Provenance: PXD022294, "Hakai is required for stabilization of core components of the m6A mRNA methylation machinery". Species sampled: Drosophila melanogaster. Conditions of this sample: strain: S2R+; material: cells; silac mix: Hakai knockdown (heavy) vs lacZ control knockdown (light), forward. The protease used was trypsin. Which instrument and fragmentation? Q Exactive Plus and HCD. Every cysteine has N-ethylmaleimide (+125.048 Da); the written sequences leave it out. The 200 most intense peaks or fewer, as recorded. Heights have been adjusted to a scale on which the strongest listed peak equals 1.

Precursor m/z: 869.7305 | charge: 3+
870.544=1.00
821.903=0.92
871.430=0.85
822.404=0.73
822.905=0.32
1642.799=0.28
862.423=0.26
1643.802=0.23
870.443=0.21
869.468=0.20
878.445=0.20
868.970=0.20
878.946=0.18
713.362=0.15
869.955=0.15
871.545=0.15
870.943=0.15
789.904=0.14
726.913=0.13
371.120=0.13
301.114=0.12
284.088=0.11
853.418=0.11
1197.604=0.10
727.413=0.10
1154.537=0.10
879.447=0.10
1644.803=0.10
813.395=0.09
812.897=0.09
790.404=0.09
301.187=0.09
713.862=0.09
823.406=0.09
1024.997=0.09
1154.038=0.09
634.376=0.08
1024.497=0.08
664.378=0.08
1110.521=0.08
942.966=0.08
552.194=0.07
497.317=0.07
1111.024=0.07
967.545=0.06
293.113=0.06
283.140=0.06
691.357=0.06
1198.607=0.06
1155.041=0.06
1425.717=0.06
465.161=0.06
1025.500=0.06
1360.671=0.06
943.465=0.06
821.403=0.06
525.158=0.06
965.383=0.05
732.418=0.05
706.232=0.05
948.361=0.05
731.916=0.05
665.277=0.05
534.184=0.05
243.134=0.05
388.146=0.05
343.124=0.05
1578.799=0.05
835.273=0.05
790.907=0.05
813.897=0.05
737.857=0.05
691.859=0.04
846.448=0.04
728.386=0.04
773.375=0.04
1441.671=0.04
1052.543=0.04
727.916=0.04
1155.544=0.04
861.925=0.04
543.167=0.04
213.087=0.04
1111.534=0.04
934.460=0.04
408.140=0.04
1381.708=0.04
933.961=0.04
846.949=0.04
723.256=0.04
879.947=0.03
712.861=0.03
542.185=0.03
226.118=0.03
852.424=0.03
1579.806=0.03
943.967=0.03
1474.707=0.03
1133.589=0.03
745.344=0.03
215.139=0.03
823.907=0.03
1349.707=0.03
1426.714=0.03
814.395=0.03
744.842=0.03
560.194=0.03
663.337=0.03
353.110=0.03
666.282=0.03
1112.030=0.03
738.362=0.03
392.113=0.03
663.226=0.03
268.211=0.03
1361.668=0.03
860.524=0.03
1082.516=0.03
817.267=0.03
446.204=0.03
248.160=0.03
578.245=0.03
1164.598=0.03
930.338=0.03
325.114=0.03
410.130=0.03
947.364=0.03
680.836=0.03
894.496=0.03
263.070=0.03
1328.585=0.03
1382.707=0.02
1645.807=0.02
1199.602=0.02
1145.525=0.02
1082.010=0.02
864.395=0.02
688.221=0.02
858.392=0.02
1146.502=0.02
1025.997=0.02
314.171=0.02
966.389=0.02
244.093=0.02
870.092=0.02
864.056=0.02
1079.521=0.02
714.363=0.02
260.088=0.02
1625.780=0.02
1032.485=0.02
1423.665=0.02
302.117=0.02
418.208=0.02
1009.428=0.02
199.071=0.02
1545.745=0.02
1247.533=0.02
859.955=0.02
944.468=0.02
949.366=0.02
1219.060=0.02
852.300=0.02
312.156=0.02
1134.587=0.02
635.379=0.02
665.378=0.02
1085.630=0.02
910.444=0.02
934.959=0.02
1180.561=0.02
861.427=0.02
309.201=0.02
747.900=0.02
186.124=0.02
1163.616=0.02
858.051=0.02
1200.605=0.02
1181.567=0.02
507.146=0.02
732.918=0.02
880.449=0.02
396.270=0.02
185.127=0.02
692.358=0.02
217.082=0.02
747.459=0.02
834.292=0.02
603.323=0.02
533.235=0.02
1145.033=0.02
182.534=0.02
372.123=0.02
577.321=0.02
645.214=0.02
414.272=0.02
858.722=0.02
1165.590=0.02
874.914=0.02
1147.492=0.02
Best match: GNESGDYEIPANYSSEM(ox)IHTQLK(+8)
Certainty: 99%
Modifications: oxidation on M17 and a heavy SILAC label on K23
Theoretical neutral mass: 2606.1686 Da
Precursor mass error: +0.4 ppm
Share of listed intensity explained: 53%
Bond coverage: 17 of 22
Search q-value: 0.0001
Source protein: Tyrosyl-DNA phosphodiesterase 1 (Tdp1, Q9VQM4)
Position in protein: 33-55
Protein's organism: Drosophila melanogaster
Precursor neutral mass: 2606.170 Da
Order taken from the database: G1-E3, S14-E16, L22-K23
Peak annotations: y14^2+ = 821.903; y14^2+ iso1 = 822.404; y14^2+ iso2 = 822.905; y14 = 1642.799; y14 iso1 = 1643.802; y15^2+ = 878.445; y15^2+ iso1 = 878.946; y14-64^2+ = 789.904; b4-17 = 371.120; b3 = 301.114; b3-17 = 284.088; y10 = 1197.604; y20^2+ iso1 = 1154.537; y15^2+ iso2 = 879.447; y14 iso2 = 1644.803; y14-18^2+ iso1 = 813.395; y14-18^2+ = 812.897; y14-64^2+ iso1 = 790.404; y14^2+ iso3 = 823.406; y17^2+ iso1 = 1024.997; y20^2+ = 1154.038; y5 = 634.376; y17^2+ = 1024.497; y19^2+ = 1110.521; y16^2+ = 942.966; y4 = 497.317; y19^2+ iso1 = 1111.024; internal-YE = 293.113; internal-PAN = 283.140; y10 iso1 = 1198.607; y20^2+ iso2 = 1155.041; internal-GDYE = 465.161; y17^2+ iso2 = 1025.500; y11 = 1360.671; y16^2+ iso1 = 943.465; b9 = 965.383; b7-17 = 706.232; b9-17 = 948.361; internal-EI = 243.134; b4 = 388.146; y14-64 = 1578.799; b8-17 = 835.273; y14-64^2+ iso2 = 790.907; y14-18^2+ iso2 = 813.897; y12^2+ = 737.857; y15-64^2+ = 846.448; y13^2+ = 773.375; y20^2+ iso3 = 1155.544; b6-17 = 543.167; y19^2+ iso2 = 1111.534; y16-18^2+ iso1 = 934.460; internal-DYE = 408.140; y16-18^2+ = 933.961; y15-64^2+ iso1 = 846.949; b7 = 723.256; y15^2+ iso3 = 879.947; b6-18 = 542.185; y14-64 iso1 = 1579.806; y16^2+ iso2 = 943.967; y12 = 1474.707; internal-EI-28 = 215.139; y14-18^2+ iso3 = 814.395; b6 = 560.194; y19^2+ iso3 = 1112.030; y12^2+ iso1 = 738.362; y2 = 268.211; y11 iso1 = 1361.668; y18^2+ iso1 = 1082.516; internal-PANY = 446.204; y11^2+ = 680.836; y7 = 894.496; y14 iso3 = 1645.807; y10 iso2 = 1199.602; y20-18^2+ iso1 = 1145.525; y18^2+ = 1082.010; prec-17^3+ iso1 = 864.395; y17^2+ iso3 = 1025.997; b9 iso1 = 966.389; internal-NE = 244.093; prec-17^3+ = 864.056; internal-SGD = 260.088; y14-17 = 1625.780; b3 iso1 = 302.117; internal-ES-18 = 199.071; y13 = 1545.745; y16^2+ iso3 = 944.468; b9-17 iso1 = 949.366; b8 = 852.300; y5 iso1 = 635.379; y16-18^2+ iso2 = 934.959; y10 iso3 = 1200.605; y3 = 396.270; internal-ES = 217.082; y6 = 747.459; b8-18 = 834.292; internal-PANYS = 533.235; y20-18^2+ = 1145.033; b4-17 iso1 = 372.123